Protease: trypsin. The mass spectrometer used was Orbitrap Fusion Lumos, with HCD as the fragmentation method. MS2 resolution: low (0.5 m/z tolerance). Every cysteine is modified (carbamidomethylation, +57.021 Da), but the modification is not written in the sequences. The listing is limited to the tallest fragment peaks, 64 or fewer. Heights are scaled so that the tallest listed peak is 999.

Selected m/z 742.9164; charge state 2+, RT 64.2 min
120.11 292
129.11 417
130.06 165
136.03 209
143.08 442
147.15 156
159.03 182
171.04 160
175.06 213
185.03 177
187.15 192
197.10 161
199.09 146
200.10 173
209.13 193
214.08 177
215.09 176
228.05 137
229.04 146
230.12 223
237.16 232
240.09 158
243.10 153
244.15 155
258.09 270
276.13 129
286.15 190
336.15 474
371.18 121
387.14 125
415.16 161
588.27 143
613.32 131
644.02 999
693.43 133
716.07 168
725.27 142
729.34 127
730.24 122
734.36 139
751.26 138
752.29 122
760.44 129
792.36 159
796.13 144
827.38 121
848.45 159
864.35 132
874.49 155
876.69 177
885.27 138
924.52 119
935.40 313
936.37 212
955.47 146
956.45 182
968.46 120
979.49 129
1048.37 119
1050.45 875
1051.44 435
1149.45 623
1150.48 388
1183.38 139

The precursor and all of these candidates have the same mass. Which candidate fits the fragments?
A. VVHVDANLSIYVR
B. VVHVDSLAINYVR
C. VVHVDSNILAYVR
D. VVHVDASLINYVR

Best fit: C

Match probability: 0.99
Assigned peaks: imm(Y) 136.03 | a2 171.04 | y1 175.06 | b2 199.09 | b3 336.15 | y11++ 644.02 | y12++ 693.43 | y6 734.36 | b7 751.26 | y7 848.45 | b8 864.35 | y8 935.40 | y8 isotope 936.37 | b10 1048.37 | y9 1050.45 | y9 isotope 1051.44 | y10 1149.45 | y10 isotope 1150.48